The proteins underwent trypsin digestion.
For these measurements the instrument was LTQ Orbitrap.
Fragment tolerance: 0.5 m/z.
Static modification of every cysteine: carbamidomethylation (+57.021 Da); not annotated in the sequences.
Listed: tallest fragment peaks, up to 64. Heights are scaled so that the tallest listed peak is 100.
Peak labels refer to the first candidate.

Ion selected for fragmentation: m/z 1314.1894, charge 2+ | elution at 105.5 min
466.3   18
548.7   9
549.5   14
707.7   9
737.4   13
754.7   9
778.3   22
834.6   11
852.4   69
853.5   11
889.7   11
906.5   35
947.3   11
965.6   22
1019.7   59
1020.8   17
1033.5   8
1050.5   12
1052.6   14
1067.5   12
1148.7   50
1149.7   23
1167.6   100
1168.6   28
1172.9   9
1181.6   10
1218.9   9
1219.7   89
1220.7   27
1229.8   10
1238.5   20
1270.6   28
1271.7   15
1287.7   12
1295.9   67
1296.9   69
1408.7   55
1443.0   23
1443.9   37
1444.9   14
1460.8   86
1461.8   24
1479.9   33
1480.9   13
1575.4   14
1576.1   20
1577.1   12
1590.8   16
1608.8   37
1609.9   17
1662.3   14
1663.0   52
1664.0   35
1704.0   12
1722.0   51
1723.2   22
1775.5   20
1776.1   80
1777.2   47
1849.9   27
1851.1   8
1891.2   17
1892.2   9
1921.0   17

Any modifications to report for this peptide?
Yes; a heavy SILAC label on K1 and a heavy SILAC label on K24.

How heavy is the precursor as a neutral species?
With 1.00728 as the proton mass, (m/z − 1.00728) × 2 = 2626.364 Da.

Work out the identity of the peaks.
y4 at 466.3, y6 +QI at 707.7, y8 +QA at 906.5, y9 +L at 1019.7, y10 +E at 1148.7, y11 +A at 1219.7, y13 +QI at 1460.8, y15 +SD at 1663.0, y16 +L at 1776.1, y17 +D at 1891.2, b7 at 737.4, b8 +D at 852.4, b9 +L at 965.6, b10 +S at 1052.6, b11 +D at 1167.6, b13 +QI at 1408.7, b14 +A at 1479.9, b15 +E at 1608.8, b16 +L at 1722.0, b17 +Q at 1849.9, b18 +A at 1921.0, y13-NH3 at 1443.9, b15-H2O at 1590.8, b22^2+ or y22-H2O^2+ at 1181.6, b8 isotope at 853.5, y9 isotope at 1020.8, b11 isotope at 1168.6, y11 isotope at 1220.7, y13-NH3 isotope at 1444.9, b14 isotope at 1480.9, b15 isotope at 1609.9, y15 isotope at 1664.0, b16 isotope at 1723.2, y16 isotope at 1777.2, b17 isotope at 1851.1, y17 isotope at 1892.2

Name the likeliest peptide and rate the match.
K[Label:13C(6)]LEGDSTDLSDQIAELQAQIAELK[Label:13C(6)]
Reliability: 0.99

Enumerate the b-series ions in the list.
b7, b8, b9, b10, b11, b13, b14, b15, b16, b17 and b18.